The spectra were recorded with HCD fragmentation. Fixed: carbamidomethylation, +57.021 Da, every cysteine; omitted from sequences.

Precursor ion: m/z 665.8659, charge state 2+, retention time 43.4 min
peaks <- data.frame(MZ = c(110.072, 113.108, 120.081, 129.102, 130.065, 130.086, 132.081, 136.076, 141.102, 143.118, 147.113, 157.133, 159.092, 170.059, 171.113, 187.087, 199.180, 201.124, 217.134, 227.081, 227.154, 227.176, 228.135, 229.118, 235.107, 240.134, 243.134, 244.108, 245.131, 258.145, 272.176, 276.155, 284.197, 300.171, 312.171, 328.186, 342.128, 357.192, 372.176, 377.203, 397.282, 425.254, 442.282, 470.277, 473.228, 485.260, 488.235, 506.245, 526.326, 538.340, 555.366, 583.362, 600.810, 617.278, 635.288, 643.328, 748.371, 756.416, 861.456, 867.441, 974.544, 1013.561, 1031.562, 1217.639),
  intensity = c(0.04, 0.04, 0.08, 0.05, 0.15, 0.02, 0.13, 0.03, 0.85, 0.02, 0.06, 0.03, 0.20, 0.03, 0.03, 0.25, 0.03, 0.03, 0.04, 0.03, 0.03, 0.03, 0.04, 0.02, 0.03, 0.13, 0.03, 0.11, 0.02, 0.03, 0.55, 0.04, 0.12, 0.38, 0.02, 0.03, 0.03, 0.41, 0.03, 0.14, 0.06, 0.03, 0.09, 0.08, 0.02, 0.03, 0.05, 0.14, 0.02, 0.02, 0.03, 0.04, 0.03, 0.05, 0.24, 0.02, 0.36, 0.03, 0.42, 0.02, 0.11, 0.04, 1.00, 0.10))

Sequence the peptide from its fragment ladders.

From precursor m/z 665.8659 and charge 2+, the neutral mass comes to 1329.717 Da.

Reading the y ions from the C-terminus, with water plus a proton (19.018) as the start:
y1 147.113: +128.095 = K
y2 276.155: +129.042 = E
y3 377.203: +101.048 = T
y4 506.245: +129.042 = E
y5 635.288: +129.043 = E
y6 748.371: +113.083 = L/I
y7 861.456: +113.085 = L/I
y8 974.544: +113.088 = L/I
y9 1031.562: +57.018 = G
y10 1217.639: +186.077 = W
From the end of the y ladder to the whole peptide (MH+): 113.09 = L/I

b series from the N-terminal end, starting value H+ (1.007):
b2 300.171: +299.164 = perhaps L/I + W (order unknown)
b3 357.192: +57.021 = G
b4 470.277: +113.085 = L/I
b5 583.362: +113.085 = L/I

So the match is LWGLLIEETEK, and its mass works out to 1329.718 Da. Note that the steps do not separate L from I.

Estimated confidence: 99%
Interpreted peaks:
1031.562 y9
272.176 a2
861.456 y7
357.192 b3
300.171 b2
748.371 y6
635.288 y5
159.092 immonium W
377.203 y3
506.245 y4
284.197 internal GLL
244.108 internal WG
974.544 y8
1217.639 y10
442.282 a4
470.277 b4
147.113 y1
397.282 internal GLLI
617.278 y5-H2O
129.102 y1-H2O
488.235 y4-H2O
583.362 b5
276.155 y2
171.113 internal GL
227.176 internal LL
258.145 y2-H2O
600.810 y10-NH3 2+
243.134 internal IE
485.260 internal LIEE
199.180 internal LL-CO
372.176 internal IEE
555.366 a5
130.086 y1-NH3
143.118 internal GL-CO